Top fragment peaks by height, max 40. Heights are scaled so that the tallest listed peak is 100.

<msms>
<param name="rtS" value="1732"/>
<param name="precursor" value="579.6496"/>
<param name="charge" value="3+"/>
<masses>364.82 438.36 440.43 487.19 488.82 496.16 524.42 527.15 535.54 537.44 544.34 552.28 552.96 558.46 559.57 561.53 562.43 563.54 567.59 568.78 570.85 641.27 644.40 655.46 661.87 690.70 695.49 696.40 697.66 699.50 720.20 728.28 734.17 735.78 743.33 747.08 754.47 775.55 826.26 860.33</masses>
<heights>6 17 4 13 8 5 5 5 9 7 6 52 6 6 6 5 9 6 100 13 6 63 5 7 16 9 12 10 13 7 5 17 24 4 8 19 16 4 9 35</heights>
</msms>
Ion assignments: y6 at 728.28, y6²⁺ at 364.82, y8²⁺ +TM(ox) at 488.82, y9²⁺ +A at 524.42, y10²⁺ +S at 567.59, y11²⁺ +F at 641.27, y13²⁺ +LL at 754.47, b7-H2O at 743.33, y7²⁺ or b4-H2O at 438.36
Peptide candidates:
1. QTLLFSATM(ox)PDQIKK	confident, 99%
PTMs: oxidation on M9
Chemical formula: C77H129N19O24S
Precursor error: +5.2 ppm
Explained intensity: 42%
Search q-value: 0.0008
Organism: Trichococcus patagoniensis

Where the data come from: Biological source: Trichococcus patagoniensis. The sample: strain: DSM 18806T; material: cells; treatment: growth at 0 °C; extract: French press lysate, in-gel tryptic digest; fraction: gel slice b. Proteolytic enzyme: trypsin. The instrument was LTQ Orbitrap, and the fragmentation method was CID. Fragment tolerance: 0.5 m/z.